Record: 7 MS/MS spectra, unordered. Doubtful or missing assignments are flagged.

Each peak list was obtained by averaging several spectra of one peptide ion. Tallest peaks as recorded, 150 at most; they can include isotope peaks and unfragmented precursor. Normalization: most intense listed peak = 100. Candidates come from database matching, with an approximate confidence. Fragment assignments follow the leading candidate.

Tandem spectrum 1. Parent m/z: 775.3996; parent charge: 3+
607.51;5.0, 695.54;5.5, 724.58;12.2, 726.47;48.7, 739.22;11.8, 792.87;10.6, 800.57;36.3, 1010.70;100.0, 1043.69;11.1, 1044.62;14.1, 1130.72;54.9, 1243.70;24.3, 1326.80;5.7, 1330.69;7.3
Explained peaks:
mz,ion
726.47,y3 +DC[+57.0215]K[+304.2054]
724.58,y9 2+
695.54,a4
792.87,y11-NH3 2+ or y11-H2O 2+
Candidates:
1) [+304.2054]-VGYVGPPAEFNYDC[+57.0215]K[+304.2054] 0.60

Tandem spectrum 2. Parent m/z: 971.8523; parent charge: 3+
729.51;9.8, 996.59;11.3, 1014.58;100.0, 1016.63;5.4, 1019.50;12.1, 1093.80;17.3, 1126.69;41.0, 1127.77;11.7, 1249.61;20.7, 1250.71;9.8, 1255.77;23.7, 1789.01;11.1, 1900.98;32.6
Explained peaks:
mz,ion
1126.69,y7
1019.50,b7
1900.98,b15
1093.80,b18 2+ +PGM
996.59,y6-NH3
1127.77,y7 isotope
Candidates:
1) [+304.2054]-ATLMNIADNPTNVQLPGMYNK[+304.2054] 0.60

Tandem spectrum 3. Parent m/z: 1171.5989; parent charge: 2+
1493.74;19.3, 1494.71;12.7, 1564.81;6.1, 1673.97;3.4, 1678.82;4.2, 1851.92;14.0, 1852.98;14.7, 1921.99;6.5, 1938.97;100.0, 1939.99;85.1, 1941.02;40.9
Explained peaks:
mz,ion
1493.74,y13
1564.81,y14 +A
1678.82,y15 +N
1938.97,y17 +PY
1494.71,y13 isotope
1939.99,y17 isotope
Candidates:
1) [+304.2054]-VPYNAPLIQFSSWMGGDR 0.60

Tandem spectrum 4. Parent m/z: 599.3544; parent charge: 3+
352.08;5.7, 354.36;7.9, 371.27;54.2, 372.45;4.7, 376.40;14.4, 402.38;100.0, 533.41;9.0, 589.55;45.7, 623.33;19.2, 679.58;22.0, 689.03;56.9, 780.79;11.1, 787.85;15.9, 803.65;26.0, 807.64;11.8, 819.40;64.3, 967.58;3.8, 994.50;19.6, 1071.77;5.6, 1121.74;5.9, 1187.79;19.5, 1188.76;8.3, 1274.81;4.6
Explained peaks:
mz,ion
371.27,y3 +PVR
803.65,y4 +K[+304.2054]
402.38,y4 2+
807.64,b5
354.36,y3-NH3
376.40,a1
372.45,y3 isotope
Candidates:
1) [+304.2054]-VQTSSGEK[+304.2054]PVR 0.90
PTMs: an iTRAQ 8-plex tag on the N-terminus and an iTRAQ 8-plex tag on K8 | Chemical formula: C63[13C]14H134N22[15N]2O24 | Monoisotopic mass: 1795.0413 Da | Source protein: Malate dehydrogenase 1, cytoplasmic (MDH1, P93819) | Protein positions: 201-211

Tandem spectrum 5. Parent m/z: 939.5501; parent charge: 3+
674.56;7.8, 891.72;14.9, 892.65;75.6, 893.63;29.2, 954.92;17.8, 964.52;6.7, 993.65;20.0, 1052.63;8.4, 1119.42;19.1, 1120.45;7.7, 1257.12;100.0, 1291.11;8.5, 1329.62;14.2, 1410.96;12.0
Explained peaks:
mz,ion
892.65,y6
993.65,y7 +T
893.63,y6 isotope
Candidates:
1) [+304.2054]-FEGILLK[+304.2054]PSMVTPGAESK[+304.2054] 0.60

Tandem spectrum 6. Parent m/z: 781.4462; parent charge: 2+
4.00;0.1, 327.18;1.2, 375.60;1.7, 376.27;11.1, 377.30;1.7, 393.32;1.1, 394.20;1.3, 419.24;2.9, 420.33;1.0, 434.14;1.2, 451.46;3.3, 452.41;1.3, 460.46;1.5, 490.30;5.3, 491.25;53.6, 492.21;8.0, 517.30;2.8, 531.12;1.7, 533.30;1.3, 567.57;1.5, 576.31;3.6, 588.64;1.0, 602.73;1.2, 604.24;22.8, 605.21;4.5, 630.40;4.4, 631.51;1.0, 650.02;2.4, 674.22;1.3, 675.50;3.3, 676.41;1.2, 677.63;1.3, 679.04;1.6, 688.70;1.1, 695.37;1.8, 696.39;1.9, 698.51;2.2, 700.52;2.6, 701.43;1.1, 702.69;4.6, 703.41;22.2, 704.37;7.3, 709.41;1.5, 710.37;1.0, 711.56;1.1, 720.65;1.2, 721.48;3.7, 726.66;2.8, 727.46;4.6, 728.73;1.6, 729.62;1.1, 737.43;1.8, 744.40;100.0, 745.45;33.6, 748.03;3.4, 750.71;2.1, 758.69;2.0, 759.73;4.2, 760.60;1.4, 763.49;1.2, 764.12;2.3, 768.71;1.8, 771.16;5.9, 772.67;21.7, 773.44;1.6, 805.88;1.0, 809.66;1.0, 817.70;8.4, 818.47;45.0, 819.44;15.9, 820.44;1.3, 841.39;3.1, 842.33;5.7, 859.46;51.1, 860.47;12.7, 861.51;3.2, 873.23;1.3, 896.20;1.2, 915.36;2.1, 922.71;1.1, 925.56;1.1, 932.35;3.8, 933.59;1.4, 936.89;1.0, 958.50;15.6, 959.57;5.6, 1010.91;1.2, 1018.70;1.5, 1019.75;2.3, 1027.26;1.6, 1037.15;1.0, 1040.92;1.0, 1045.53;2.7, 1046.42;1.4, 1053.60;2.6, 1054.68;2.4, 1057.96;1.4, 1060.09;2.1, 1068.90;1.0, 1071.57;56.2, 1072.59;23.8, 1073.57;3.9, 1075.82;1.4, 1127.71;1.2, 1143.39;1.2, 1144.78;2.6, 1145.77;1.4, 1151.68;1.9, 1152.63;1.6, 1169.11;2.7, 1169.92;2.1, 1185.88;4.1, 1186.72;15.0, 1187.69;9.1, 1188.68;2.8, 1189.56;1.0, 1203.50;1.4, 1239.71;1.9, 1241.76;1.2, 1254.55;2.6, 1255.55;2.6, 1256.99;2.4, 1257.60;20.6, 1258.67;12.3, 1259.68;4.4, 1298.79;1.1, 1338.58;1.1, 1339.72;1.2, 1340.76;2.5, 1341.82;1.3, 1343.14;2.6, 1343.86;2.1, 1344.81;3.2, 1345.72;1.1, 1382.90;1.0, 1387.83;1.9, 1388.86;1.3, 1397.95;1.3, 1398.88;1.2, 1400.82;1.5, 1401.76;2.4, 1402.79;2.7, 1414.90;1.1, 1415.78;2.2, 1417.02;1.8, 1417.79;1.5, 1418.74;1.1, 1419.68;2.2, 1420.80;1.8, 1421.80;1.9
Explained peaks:
mz,ion
517.30,y5
630.40,y6 +L
744.40,y7 +N
859.46,y8 +N[+0.9840]
958.50,y9 +V
1071.57,y10 +L
1186.72,y11 +D
376.27,b1 +[+304.2054]-A
491.25,b2 +D
604.24,b3 +L
703.41,b4 +V
818.47,b5 +N[+0.9840]
932.35,b6 +N
1045.53,b7 +L
727.46,y7-NH3
841.39,y8-H2O
842.33,y8-NH3
1053.60,y10-H2O
915.36,b6-NH3
576.31,a3
675.50,a4
772.67,precursor-H2O 2+
377.30,b1 isotope
492.21,b2 isotope
605.21,b3 isotope
631.51,y6 isotope
704.37,b4 isotope
745.45,y7 isotope
819.44,b5 isotope
860.47,y8 isotope
959.57,y9 isotope
1046.42,b7 isotope
1072.59,y10 isotope
1187.69,y11 isotope
Candidates:
1) [+304.2054]-ADLVN[+0.9840]NLGTIAR 0.98
PTMs: an iTRAQ 8-plex tag on the N-terminus and deamidation on N5 | Chemical formula: C60[13C]7H116N19[15N]O22 | Monoisotopic mass: 1560.8778 Da

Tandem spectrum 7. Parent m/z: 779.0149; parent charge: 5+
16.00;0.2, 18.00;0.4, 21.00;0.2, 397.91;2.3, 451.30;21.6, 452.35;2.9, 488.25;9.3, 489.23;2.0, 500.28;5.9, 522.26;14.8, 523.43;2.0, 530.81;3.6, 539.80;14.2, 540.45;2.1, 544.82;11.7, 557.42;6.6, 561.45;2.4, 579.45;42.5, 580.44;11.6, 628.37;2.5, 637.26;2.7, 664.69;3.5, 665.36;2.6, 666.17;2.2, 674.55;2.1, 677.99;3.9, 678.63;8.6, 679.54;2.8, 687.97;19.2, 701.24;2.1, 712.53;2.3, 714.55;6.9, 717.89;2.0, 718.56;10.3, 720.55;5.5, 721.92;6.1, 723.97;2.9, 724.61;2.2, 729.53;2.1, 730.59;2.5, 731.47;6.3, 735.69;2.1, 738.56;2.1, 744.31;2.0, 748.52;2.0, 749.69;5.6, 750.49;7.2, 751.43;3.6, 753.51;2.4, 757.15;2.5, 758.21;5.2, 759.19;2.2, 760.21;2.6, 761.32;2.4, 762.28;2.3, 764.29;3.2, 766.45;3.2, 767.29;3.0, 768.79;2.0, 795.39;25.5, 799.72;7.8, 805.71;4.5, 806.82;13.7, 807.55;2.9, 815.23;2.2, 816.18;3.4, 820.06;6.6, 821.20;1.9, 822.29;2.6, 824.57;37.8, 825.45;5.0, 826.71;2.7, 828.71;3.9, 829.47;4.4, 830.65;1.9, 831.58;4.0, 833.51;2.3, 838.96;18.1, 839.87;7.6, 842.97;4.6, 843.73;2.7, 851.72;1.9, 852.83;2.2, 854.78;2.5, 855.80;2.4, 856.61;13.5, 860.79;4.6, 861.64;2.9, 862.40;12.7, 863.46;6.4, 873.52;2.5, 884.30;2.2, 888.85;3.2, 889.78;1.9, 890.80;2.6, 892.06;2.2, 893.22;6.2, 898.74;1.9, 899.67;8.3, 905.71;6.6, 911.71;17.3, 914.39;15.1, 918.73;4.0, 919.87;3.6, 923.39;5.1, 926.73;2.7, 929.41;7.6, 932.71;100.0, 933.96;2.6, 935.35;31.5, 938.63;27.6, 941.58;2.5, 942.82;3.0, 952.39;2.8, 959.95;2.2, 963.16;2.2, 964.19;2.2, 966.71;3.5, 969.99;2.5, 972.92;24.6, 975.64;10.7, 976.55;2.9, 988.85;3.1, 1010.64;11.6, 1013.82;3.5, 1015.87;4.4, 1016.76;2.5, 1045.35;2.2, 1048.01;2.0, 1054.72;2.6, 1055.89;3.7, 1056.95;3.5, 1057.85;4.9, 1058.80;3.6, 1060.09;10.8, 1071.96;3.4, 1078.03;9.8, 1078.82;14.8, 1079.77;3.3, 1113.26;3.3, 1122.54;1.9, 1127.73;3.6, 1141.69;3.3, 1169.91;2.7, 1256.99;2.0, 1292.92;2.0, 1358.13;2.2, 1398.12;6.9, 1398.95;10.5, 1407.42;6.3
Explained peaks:
mz,ion
451.30,y1 +K[+304.2054]
522.26,y2 +A
579.45,y3 +G
678.63,y4 +V
539.80,y8 2+
911.71,y24 3+
935.35,y25 3+ +A
972.92,y26 3+ +L
1010.64,y27 3+ +I
674.55,b5
731.47,b6 +G
862.40,b7 +M
975.64,b8 +I
488.25,b8 2+
544.82,b9 2+ +L
687.97,b12 2+ +ANT
1078.03,y18-H2O 2+
1078.82,y8 or y18-NH3 2+
452.35,y1 isotope
523.43,y2 isotope
580.44,y3 isotope
679.54,y4 isotope
863.46,b7 isotope
976.55,b8 isotope
Candidates:
1) [+304.2054]-LAGGAGMILANTAESGEELTADSHLVPATMVGAK[+304.2054] 0.90
PTMs: an iTRAQ 8-plex tag on the N-terminus and an iTRAQ 8-plex tag on K34 | Chemical formula: C153[13C]14H280N44[15N]2O55S2 | Monoisotopic mass: 3890.0379 Da | Source protein: Subtilisin-like protease SBT1.4 (SBT1.4, Q9LVJ1) | Protein positions: 422-455

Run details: Species: Arabidopsis thaliana. The experiment used CID for fragmentation. The fragment scans are low resolution (about ±0.5 m/z).